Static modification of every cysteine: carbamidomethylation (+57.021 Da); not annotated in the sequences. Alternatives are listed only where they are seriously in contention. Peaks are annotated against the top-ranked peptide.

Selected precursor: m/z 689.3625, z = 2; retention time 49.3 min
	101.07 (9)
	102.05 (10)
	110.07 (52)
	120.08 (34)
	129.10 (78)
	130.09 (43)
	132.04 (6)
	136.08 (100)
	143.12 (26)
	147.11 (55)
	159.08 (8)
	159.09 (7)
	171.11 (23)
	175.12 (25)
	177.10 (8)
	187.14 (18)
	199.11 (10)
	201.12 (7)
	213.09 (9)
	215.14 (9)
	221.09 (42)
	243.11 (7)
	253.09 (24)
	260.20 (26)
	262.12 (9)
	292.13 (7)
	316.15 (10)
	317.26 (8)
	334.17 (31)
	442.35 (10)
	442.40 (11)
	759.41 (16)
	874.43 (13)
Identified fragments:
ion	m/z
y1+ +K	147.11
y2+ +L	260.20
y6+	759.41
y7+ +D	874.43
b2+ +YG	221.09
b3+ +L	334.17
y1-H2O+	129.10
y1-NH3+	130.09
GL-CO internal	143.12
GL internal	171.11
TL-CO internal	187.14
TL internal	215.14
DH internal	253.09
NF internal	262.12
imm. H	110.07
imm. F	120.08
imm. Y	136.08
Candidates, best first: {"YGLAVDHNFTLK": "99%"}
Calculated monoisotopic mass: 1376.7089 Da; Precursor error: +1.2 ppm; Intensity explained: 80%; Bonds covered: 6 of 11; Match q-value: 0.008; Residues the ladder does not order: Y1-G2, A4-V5, H7-T10

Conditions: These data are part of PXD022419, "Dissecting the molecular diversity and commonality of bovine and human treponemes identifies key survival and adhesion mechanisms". Sample details: material: cell pellet. Protease for the digest: trypsin. The measurements were made on Q Exactive.